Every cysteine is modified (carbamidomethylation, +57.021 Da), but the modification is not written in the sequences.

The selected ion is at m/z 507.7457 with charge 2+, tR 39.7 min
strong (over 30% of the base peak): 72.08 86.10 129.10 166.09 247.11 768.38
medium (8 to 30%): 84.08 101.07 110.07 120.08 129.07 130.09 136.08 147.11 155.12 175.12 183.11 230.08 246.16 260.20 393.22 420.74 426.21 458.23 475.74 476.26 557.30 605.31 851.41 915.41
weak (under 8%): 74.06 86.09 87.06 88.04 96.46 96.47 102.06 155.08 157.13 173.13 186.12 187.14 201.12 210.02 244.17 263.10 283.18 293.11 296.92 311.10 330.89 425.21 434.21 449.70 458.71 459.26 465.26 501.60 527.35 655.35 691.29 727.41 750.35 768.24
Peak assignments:
mz,ion
147.11,y1
260.20,y2
605.31,y5
768.38,y6
915.41,y7
247.11,b2
129.10,y1-18
130.09,y1-17
851.41,y7-64
449.70,y7-17(2+)
183.11,b2-64
691.29,b6-64
475.74,parent-64(2+)
293.11,int YE
311.10,int M[+15.9949]Y
72.08,imm. V
84.08,imm. K-17
86.10,imm. L/I
102.06,imm. E
136.08,imm. Y
Likeliest peptide: VM[+15.9949]YESELK, secure, 99%
Mods: oxidation on M2
Formula: C44H71N9O16S
Precursor error: +2.9 ppm
Bond coverage: 5 of 7
Observed mass: 1013.477 Da
Residues the ladder does not order: E4-E6

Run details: Organisms in this study: Caenorhabditis briggsae and Pristionchus pacificus. Sample conditions: material: whole animals (gravid adults); genotype: wild type; treatment: IgG control (rabbit IgG); time: adult; extract: immunoprecipitation. For digestion, trypsin was used. The spectra come from Q Exactive Plus, and fragmentation was by HCD.